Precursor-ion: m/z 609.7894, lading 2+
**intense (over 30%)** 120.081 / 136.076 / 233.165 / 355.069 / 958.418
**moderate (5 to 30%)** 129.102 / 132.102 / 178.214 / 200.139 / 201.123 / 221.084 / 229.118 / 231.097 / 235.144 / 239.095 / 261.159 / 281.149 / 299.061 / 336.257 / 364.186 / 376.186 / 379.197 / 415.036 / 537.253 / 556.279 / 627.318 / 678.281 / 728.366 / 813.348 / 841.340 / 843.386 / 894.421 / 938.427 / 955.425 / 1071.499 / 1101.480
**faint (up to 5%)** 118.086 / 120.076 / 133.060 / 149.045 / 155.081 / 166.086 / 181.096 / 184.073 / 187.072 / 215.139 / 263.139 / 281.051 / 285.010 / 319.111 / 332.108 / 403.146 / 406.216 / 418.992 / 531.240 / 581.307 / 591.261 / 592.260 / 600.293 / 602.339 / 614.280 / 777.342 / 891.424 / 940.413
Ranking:
* FLDDTAKM(+15.99)YV, probability 99%
Elemental formula: C55H83N11O18S
Calculated monoisotopic mass: 1217.5638 Da
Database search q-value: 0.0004
Observed mass: 1217.564 Da
Ion assignments:
y1 118.086
y2 281.149
y4 556.279
y5 627.318
y6 728.366
y7 843.386
y8 958.418
y9 1071.499
b2 261.159
b3 376.186
b5 592.260
b8 938.427
b9 1101.480
y2-H2O 263.139
y3-CH4SO 364.186
y8-CH4SO 894.421
y8-H2O 940.413
a2 233.165
internal AK 200.139
internal LD-CO 201.123
internal LD 229.118
internal DDT 332.108
internal DDTA 403.146
F immonium 120.081
Y immonium 136.076

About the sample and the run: Source species: Homo sapiens. Sample conditions: extract: HLA-I bound peptides (immunoprecipitation). Protease digestion: not performed. Tandem mass spectra were obtained on Orbitrap Fusion Lumos by means of HCD fragmentation.